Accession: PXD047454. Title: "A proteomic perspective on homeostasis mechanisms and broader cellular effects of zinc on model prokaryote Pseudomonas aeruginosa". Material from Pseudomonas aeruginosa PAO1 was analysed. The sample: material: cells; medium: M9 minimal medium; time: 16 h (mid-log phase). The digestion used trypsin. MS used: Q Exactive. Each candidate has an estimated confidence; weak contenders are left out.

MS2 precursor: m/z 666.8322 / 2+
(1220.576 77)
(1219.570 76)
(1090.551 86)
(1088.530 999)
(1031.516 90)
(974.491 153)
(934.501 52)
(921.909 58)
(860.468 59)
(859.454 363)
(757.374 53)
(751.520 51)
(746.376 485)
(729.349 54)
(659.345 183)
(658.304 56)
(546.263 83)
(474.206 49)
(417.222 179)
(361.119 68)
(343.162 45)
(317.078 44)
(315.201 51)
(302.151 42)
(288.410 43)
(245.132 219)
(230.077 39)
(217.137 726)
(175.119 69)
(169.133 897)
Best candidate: LMGGDLSLENQR
Certainty: 0.99
Modified residues: none
Error: -0.4 ppm
Intensity explained: 73%
Backbone bonds with an ion: 10 of 11
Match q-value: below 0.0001
Observed mass: 1331.650 Da
Assigned peaks:
  175.119 y1
  217.137 a2
  230.077 GGD internal
  245.132 b2
  302.151 b3
  343.162 GGDL internal
  361.119 MGGD internal
  417.222 y3
  474.206 b5
  546.263 y4
  659.345 y5
  729.349 y6-NH3
  746.376 y6
  859.454 y7
  974.491 y8
  1031.516 y9
  1088.530 y10
  1219.570 y11
  1220.576 y11 iso1